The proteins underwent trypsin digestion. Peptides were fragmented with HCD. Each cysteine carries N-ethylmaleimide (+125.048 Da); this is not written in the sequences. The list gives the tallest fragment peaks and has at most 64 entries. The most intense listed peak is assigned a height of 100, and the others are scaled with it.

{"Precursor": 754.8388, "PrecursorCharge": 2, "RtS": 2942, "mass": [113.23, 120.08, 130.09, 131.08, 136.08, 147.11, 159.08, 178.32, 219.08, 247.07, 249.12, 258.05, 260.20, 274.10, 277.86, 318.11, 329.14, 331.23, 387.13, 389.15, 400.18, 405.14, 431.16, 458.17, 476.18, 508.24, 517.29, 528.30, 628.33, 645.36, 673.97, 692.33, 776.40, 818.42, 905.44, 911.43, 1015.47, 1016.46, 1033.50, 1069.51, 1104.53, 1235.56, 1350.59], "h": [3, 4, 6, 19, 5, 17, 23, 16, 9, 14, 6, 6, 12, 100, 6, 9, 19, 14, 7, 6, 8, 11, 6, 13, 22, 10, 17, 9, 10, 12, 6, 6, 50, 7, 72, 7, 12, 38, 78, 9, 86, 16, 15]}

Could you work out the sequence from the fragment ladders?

A neutral mass of 1507.663 Da follows from the precursor at m/z 754.8388 with charge 2+.

y series, C-terminal residue first, counted from water plus a proton (19.018):
y1 147.11: +128.09 = K
y2 260.20: +113.09 = L/I
y3 331.23: +71.03 = A
y(n) 517.29: +186.06 = a gap that may be W, or A + D, or E + G (this step gives no order)
y(n) 645.36: +128.07 = Q
y(n) 776.40: +131.04 = M
y(n) 905.44: +129.04 = E
y(n) 1033.50: +128.06 = Q
y(n) 1104.53: +71.03 = A
y(n) 1235.56: +131.03 = M
y(n) 1350.59: +115.03 = D
The last y ion falls 158.08 short of MH+, which corresponds to a gap that may be A + S, or G + T (this step gives no order)

Beginning at a proton (1.007), read the b ions from the N-terminus:
b2 159.08: +158.07 = a gap that may be A + S, or G + T (this step gives no order)
b3 274.10: +115.02 = D
b4 405.14: +131.04 = M
b5 476.18: +71.04 = A

Partial sequence: [gap 158.07]DMAQEMQ[gap 186.06]ALK. Mass does not tell L from I, so L stands for either.

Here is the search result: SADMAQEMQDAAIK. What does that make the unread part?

The gap of 158.07 is SA, calculated 158.069.
The gap of 186.06 is DA, calculated 186.064.
The peptide's calculated mass is 1507.665 Da.

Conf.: high
Peaks accounted for:
- 274.10: b3
- 1104.53: y10
- 1033.50: y9
- 905.44: y8
- 776.40: y7
- 1016.46: y9-NH3
- 159.08: b2
- 476.18: b5
- 329.14: int. AQE
- 131.08: a2
- 147.11: y1
- 517.29: y5
- 1235.56: y11
- 1350.59: y12
- 331.23: y3
- 247.07: int. DM
- 458.17: b5-H2O
- 645.36: y6
- 1015.47: y9-H2O
- 260.20: y2
- 405.14: b4
- 628.33: y6-NH3
- 508.24: y9-H2O^2
- 318.11: int. ADM
- 219.08: int. DM-CO
- 387.13: b4-H2O
- 389.15: int. QEM
- 130.09: y1-NH3